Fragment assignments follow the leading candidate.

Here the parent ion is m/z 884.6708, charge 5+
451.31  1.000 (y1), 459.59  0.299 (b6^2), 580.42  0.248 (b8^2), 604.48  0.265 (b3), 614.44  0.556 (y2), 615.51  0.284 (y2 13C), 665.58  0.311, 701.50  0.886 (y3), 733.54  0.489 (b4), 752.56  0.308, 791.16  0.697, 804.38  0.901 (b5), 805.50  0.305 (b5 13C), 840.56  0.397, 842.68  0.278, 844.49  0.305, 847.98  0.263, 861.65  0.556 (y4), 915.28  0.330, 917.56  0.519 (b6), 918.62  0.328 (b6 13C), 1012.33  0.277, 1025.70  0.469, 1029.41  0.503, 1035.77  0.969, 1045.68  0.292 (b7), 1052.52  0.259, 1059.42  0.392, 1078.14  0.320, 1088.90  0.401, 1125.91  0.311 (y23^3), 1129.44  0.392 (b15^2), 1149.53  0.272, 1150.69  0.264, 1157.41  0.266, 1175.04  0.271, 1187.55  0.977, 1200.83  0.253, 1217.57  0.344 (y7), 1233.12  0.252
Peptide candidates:
1) (itraq8)-EAVEAIQNSTSIK(itraq8)YNLEELYQAVENLC(cam)SYK(itraq8) (good)
Modified residues: an iTRAQ 8-plex tag on the N-terminus, an iTRAQ 8-plex tag on K13, carbamidomethylation on C27 and an iTRAQ 8-plex tag on K30 | Molecular formula: C174[13C]21H312N47[15N]3O63S | Monoisotopic mass: 4418.3084 Da | Backbone bonds with an ion: 12 of 29 | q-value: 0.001 | Protein: Cullin-4B (Cul4b, A6JMK5) | Location: 280-309 | Measured neutral mass: 4418.318 Da | Order taken from the database: E1-V3, S9-N15, L16-V23, E24-L26

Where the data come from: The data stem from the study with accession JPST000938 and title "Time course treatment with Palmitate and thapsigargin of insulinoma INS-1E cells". Biological source: Rattus rattus. Conditions of this sample: material: INS-1E insulinoma cells; strain: INS-1E. The sample was digested using trypsin. For these measurements the instrument was LTQ Orbitrap Velos and fragmentation was done by CID. Expect fragment mass errors of up to 0.5 m/z.